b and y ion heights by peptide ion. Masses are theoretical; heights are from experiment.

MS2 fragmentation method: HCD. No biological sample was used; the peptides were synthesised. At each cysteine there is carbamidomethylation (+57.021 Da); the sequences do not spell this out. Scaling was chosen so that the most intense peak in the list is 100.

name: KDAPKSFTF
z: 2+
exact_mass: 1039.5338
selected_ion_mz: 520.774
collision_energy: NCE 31
mz: [166.086, 244.129, 267.134, 315.166, 315.168, 540.314, 726.382, 774.414, 797.419, 912.446]
intensity: [100, 22, 67, 37, 37, 16, 96, 29, 48, 45]
annotation: ["y1", "b2", "y2", "b3", "y5(2+)", "b5", "y6", "b7", "y7", "y8"]

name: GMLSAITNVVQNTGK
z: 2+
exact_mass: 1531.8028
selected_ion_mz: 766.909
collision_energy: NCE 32
mz: [147.113, 189.069, 204.134, 302.153, 305.182, 373.214, 389.185, 419.225, 460.222, 480.759, 537.301, 547.283, 573.307, 646.352, 674.354, 745.420, 788.397, 859.463, 887.466, 960.511, 986.534, 1073.595, 1144.632, 1231.664, 1344.748]
intensity: [6, 33, 11, 19, 14, 3, 11, 33, 22, 2, 1, 36, 7, 55, 3, 21, 1, 36, 4, 100, 1, 47, 25, 32, 4]
annotation: ["y1", "b2", "y2", "b3", "y3", "y7(2+)", "b4", "y4", "b5", "y9(2+)", "y10(2+)", "y5", "b6", "y6", "b7", "y7", "b8", "y8", "b9", "y9", "b10", "y10", "y11", "y12", "y13"]

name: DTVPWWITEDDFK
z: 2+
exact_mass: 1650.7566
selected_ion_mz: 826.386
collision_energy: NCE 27
mz: [147.113, 217.082, 294.181, 316.150, 409.208, 413.203, 524.235, 527.248, 599.282, 620.288, 653.278, 668.814, 718.348, 754.325, 785.362, 867.409, 898.446, 1053.489, 1239.568, 1336.621, 1435.689]
intensity: [1, 9, 8, 2, 2, 2, 2, 1, 1, 2, 3, 100, 7, 16, 1, 18, 1, 30, 7, 41, 1]
annotation: ["y1", "b2", "y2", "b3", "y3", "b4", "y4", "y8(2+)", "b5", "y9(2+)", "y5", "y10(2+)", "y11(2+)", "y6", "b6", "y7", "b7", "y8", "y9", "y10", "y11"]

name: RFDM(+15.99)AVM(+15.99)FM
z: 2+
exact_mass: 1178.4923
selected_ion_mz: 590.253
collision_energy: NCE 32
mz: [150.058, 283.623, 297.127, 319.142, 368.676, 419.204, 442.194, 444.162, 566.239, 637.276, 736.345, 883.380, 1030.448]
intensity: [29, 12, 83, 13, 21, 20, 10, 14, 23, 83, 100, 92, 10]
annotation: ["y1", "b4(2+)", "y2", "b5(2+)", "b6(2+)", "b3", "b7(2+)", "y3", "b4", "b5", "b6", "b7", "b8"]

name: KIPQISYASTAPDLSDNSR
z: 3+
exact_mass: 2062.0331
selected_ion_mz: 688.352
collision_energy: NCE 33
mz: [175.119, 242.186, 376.194, 415.742, 451.261, 452.212, 491.221, 578.253, 580.382, 667.414, 691.337, 806.364, 830.477, 901.514, 903.417, 974.454, 988.546, 1089.594, 1160.631, 1162.533]
intensity: [9, 6, 13, 2, 6, 40, 6, 23, 4, 3, 35, 25, 9, 7, 100, 6, 3, 4, 4, 2]
annotation: ["y1", "b2", "y3", "b7(2+)", "b8(2+)", "y8(2+)", "y4", "y5", "b5", "b6", "y6", "y7", "b7", "b8", "y8", "y9", "b9", "b10", "b11", "y11"]

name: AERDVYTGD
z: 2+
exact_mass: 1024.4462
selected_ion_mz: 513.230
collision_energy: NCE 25
mz: [134.045, 191.066, 201.087, 286.145, 292.114, 357.188, 367.677, 418.201, 446.712, 455.177, 472.215, 477.712, 571.283, 734.347, 825.374, 835.394, 892.416]
intensity: [28, 81, 2, 1, 48, 2, 3, 15, 12, 9, 6, 1, 28, 100, 4, 93, 25]
annotation: ["y1", "y2", "b2", "b5(2+)", "y3", "b3", "b6(2+)", "b7(2+)", "b8(2+)", "y4", "b4", "y8(2+)", "b5", "b6", "y7", "b7", "b8"]